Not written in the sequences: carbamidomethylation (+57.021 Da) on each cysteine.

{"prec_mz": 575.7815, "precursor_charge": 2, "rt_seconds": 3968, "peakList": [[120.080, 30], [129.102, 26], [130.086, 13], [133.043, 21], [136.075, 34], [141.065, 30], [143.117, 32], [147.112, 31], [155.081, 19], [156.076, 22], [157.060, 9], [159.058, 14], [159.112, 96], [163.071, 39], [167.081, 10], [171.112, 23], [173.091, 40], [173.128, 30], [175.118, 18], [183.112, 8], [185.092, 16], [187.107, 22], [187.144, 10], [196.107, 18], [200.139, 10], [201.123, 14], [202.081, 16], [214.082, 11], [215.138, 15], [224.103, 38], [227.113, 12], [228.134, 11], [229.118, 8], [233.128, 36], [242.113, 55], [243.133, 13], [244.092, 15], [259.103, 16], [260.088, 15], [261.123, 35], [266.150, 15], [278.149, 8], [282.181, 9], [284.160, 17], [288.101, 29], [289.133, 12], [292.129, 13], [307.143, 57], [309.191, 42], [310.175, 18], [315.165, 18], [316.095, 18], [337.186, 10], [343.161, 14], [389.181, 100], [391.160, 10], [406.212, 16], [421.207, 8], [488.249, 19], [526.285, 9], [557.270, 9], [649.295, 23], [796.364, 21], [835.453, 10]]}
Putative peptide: (+26.02)-GGTLFGGEVCK
Posterior probability: 0.85
Not ruled out: anything else, 0.15
Calculated monoisotopic mass: 1149.5488 Da
Precursor mass error: -0.3 ppm
Bond coverage: 7 of 10
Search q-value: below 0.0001
Protein match: Lamina-associated polypeptide 2, isoform alpha (TMPO, P42166)
Position in protein: 675-685
Observed mass: 1149.548 Da
Ion assignments:
147.11 y1 +K
307.14 y2 +C
406.21 y3 +V
649.30 y6 +GGE
796.36 y7 +F
141.07 b2 +(+26.02)-GG
242.11 b3 +T
129.10 y1-H2O
130.09 y1-NH3
289.13 y2-H2O
389.18 y3-NH3
224.10 b3-H2O
337.19 b4-H2O
244.09 internal GGE
343.16 internal GGEV
391.16 internal FGGE
120.08 imm(F)
133.04 imm(C(cam))

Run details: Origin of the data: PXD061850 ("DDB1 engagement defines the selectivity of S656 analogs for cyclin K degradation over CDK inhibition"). The sample was sourced from Homo sapiens. The sample: strain: OCI-AML5; material: cells. Proteins were cut into peptides with trypsin. Note that the data were acquired on Q Exactive HF with HCD fragmentation.